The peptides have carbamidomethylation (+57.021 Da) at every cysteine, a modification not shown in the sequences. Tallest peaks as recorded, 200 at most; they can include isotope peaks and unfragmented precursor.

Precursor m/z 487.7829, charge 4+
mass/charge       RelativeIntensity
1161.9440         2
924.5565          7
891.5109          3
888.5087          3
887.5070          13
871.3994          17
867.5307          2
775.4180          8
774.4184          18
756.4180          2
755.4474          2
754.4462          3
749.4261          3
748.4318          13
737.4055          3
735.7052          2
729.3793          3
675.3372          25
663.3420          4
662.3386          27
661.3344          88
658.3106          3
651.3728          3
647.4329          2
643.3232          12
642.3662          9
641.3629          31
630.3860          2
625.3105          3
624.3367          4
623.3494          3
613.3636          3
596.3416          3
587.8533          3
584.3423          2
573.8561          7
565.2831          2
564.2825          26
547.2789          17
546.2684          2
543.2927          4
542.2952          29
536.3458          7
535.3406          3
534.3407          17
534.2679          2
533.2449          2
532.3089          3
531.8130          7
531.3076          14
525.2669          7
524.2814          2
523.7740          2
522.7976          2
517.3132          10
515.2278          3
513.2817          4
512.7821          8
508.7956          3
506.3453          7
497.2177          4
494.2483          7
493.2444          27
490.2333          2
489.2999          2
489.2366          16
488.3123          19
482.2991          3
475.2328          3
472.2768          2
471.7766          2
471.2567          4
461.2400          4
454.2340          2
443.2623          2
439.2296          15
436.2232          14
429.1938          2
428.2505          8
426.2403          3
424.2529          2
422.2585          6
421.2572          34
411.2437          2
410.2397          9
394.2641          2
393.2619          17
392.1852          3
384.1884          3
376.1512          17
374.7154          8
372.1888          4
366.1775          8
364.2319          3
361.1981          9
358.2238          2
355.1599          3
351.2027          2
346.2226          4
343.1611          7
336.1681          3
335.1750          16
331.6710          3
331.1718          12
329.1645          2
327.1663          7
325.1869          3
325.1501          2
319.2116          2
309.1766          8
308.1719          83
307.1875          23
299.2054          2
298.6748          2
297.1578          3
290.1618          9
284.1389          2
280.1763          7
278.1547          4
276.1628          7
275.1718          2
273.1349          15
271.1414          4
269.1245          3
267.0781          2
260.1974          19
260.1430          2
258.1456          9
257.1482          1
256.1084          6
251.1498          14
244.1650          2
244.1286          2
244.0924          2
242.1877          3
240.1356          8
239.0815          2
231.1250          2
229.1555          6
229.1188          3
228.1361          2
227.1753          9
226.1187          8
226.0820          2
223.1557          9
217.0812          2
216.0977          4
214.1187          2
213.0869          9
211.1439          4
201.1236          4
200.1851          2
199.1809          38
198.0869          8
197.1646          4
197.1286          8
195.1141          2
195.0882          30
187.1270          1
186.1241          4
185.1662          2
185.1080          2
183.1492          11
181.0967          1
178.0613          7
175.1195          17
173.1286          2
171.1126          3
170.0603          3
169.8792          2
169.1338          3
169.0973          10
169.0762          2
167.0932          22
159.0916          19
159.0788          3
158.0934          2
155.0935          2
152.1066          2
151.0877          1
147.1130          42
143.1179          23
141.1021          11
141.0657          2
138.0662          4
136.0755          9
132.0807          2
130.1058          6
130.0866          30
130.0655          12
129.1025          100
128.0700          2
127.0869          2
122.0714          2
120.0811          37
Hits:
1) GLKENVIIGHLIPAGTGMK - confident
Modified residues: none; Molecular formula: C87H150N24O24S; Theoretical neutral mass: 1947.0976 Da; Protein: DNA-directed RNA polymerase subunit beta' (rpoC, Q73JJ8); Position in protein: 1355-1373; Protein's organism: Treponema denticola; Measured neutral mass: 1947.102 Da; Order taken from the database: G1-L2
Explained peaks:
| m/z | ion |
|---|---|
| 147.1130 | y1 |
| 278.1547 | y2 |
| 335.1750 | y3 |
| 436.2232 | y4 |
| 493.2444 | y5 |
| 564.2825 | y6 |
| 661.3344 | y7 |
| 331.1718 | y7^2+ |
| 774.4184 | y8 |
| 887.5070 | y9 |
| 512.7821 | y10^2+ |
| 361.1981 | y11^3+ |
| 171.1126 | b2 |
| 299.2054 | b3 |
| 428.2505 | b4 |
| 542.2952 | b5 |
| 641.3629 | b6 |
| 754.4462 | b7 |
| 867.5307 | b8 |
| 924.5565 | b9 |
| 531.3076 | b10^2+ |
| 587.8533 | b11^2+ |
| 129.1025 | y1-18 |
| 130.0866 | y1-17 |
| 260.1430 | y2-18 |
| 475.2328 | y5-18 |
| 546.2684 | y6-18 |
| 643.3232 | y7-18 |
| 141.1021 | b3-18^2+ |
| 410.2397 | b4-18 |
| 524.2814 | b5-18 |
| 525.2669 | b5-17 |
| 623.3494 | b6-18 |
| 624.3367 | b6-17 |
| 522.7976 | b10-17^2+ |
| 748.4318 | b15-17^2+ |
| 143.1179 | a2 |
| 613.3636 | a6 |
| 198.0869 | int(GTG-18) |
| 216.0977 | int(GTG) |
| 226.1187 | int(PAG) |
| 308.1719 | int(IGH) |
| 325.1501 | int(ENV-18) |
| 327.1663 | int(PAGT) |
| 343.1611 | int(ENV) |
| 364.2319 | int(HLI) |
| 372.1888 | int(KEN) |
| 384.1884 | int(PAGTG) |
| 421.2572 | int(IIGH) |
| 471.2567 | int(KENV) |
| 515.2278 | int(PAGTGM) |
| 130.1058 | y1-18 M+1 |
| 309.1766 | int(IGH) M+1 |
| 331.6710 | y7^2+ M+1 |
| 411.2437 | b4-18 M+1 |
| 422.2585 | int(IIGH) M+1 |
| 494.2483 | y5 M+1 |
| 513.2817 | y10^2+ M+1 |
| 531.8130 | b10^2+ M+1 |
| 565.2831 | y6 M+1 |
| 642.3662 | b6 M+1 |
| 662.3386 | y7 M+1 |
| 663.3420 | y7 M+2 |
| 755.4474 | b7 M+1 |
| 775.4180 | y8 M+1 |
| 888.5087 | y9 M+1 |

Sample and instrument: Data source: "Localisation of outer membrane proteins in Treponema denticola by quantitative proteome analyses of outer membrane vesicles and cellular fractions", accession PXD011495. Taxonomy: Treponema denticola ATCC 35405. Recorded for this sample: strain: ATCC 35405. The digesting enzyme was trypsin. Precursors were fragmented using HCD; instrument: Q Exactive.